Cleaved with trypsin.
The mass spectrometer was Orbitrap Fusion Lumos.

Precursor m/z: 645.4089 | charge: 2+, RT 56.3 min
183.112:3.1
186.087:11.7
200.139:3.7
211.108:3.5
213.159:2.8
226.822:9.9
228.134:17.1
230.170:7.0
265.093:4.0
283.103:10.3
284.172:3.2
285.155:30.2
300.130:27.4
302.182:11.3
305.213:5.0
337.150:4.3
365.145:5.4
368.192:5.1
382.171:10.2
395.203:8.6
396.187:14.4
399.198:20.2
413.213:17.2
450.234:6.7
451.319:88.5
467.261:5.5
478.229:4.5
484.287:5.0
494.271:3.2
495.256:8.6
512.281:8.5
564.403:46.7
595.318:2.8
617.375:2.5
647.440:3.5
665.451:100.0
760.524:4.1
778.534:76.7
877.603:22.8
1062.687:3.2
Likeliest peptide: INGQVITIK[TMTpro]
Confidence: 99%
Competing matches: n/a
Formula: C52[13C]7H105N13[15N]2O16; Share of listed intensity explained: 85%; Backbone bonds with an ion: 7 of 8; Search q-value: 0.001; Observed mass: 1288.803 Da; Order not shown by the fragments: I1-N2
What each peak is:
mz,ion
186.087,int(GQ)
200.139,a2
211.108,b2-NH3
213.159,int(VI)
228.134,b2
285.155,b3
300.130,int(NGQ)
305.213,tag ion
395.203,b4-H2O
396.187,b4-NH3
399.198,int(NGQV)
413.213,b4
451.319,y1
484.287,a5
494.271,b5-H2O
495.256,b5-NH3
512.281,b5
564.403,y2
647.440,y3-H2O
665.451,y3
760.524,y4-H2O
778.534,y4
877.603,y5
1062.687,y7